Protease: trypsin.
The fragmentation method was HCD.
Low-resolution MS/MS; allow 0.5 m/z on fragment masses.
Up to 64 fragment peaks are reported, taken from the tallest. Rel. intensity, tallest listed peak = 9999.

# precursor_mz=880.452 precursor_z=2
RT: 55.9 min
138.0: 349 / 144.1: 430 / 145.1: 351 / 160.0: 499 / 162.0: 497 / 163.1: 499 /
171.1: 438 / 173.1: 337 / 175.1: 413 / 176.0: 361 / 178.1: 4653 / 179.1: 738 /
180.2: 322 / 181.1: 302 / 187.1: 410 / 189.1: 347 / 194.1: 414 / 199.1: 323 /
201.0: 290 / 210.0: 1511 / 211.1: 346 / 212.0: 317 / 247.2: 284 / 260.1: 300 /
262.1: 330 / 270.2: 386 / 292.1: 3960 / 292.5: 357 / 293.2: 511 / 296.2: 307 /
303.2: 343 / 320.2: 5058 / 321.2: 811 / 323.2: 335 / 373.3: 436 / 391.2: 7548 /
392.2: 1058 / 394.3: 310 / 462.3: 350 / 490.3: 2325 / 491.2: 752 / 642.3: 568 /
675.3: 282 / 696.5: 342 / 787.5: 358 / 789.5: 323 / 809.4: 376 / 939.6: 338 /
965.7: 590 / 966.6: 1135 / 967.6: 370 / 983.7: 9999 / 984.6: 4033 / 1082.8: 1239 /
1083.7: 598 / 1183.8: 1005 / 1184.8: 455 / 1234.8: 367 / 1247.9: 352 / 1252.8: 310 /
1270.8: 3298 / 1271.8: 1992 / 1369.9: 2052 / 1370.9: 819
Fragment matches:
175.1,y1 +R
787.5,y7
983.7,y9 +PV
1082.8,y10 +V
1183.8,y11 +T
1270.8,y12 +S
1369.9,y13 +V
173.1,b1 +[Carbamidomethyl]-D
320.2,b2 +F
391.2,b3 +A
490.3,b4 +V
965.7,y9-H2O
966.6,y9-NH3
1252.8,y12-H2O
373.3,b3-H2O
292.1,a2
462.3,a4
392.2,b3+i
491.2,b4+i
967.6,y9-NH3+i
984.6,y9+i
1083.7,y10+i
1184.8,y11+i
1271.8,y12+i
1370.9,y13+i
ID: [Carbamidomethyl]-DFAVSTVPVTSSSHLR
Chance of being right: 0.70
Also possible: D[Carbamidomethyl]FAVSTVPVTSSSHLR (prob. 0.20)
The doubt is over which residue is modified.